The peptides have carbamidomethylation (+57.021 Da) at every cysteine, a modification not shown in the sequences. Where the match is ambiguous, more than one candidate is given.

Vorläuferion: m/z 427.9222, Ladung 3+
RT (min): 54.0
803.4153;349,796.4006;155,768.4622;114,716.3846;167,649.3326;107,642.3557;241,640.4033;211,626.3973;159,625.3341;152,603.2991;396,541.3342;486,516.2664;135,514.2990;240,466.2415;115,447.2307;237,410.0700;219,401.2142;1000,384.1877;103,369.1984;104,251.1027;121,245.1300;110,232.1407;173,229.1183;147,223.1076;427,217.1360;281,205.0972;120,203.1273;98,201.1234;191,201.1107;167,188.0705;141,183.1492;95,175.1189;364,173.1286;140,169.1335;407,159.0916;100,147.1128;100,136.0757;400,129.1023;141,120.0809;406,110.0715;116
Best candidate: KALEVVQIPER (prob. 0.99)
Modifications: none
Calculated mass: 1280.7452 Da
Explained intensity: 34%
Species: Phaffia rhodozyma
Order taken from the database: K1-V5, P9-E10
Assignments: 401.2142 [y3]; 541.3342 [b5]; 175.1189 [y1]; 642.3557 [y5]; 514.2990 [y4]; 640.4033 [b6]; 201.1107 [y3 2+]; 625.3341 [y5-NH3]; 768.4622 [b7]; 384.1877 [y3-NH3]
Probably mixed in: IDSYSLSFHGR, 3+, precursor 427.88. Ions: 229.1183 [b2]; 232.1407 [y2]; 369.1984 [y3]; 516.2664 [y4]; 603.2991 [y5]; 716.3846 [y6]; 803.4153 [y7]

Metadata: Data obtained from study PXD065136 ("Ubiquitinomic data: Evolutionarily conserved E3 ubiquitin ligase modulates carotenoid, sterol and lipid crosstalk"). This sample is of Phaffia rhodozyma origin. Recorded for this sample: strain: CBS 6938; genotype: wild type; material: cells; time: 12 h culture; extract: K-ε-GG ubiquitin remnant peptide enrichment. Proteins were proteolysed with trypsin. Fragmentation: HCD; instrument: Q Exactive HF-X.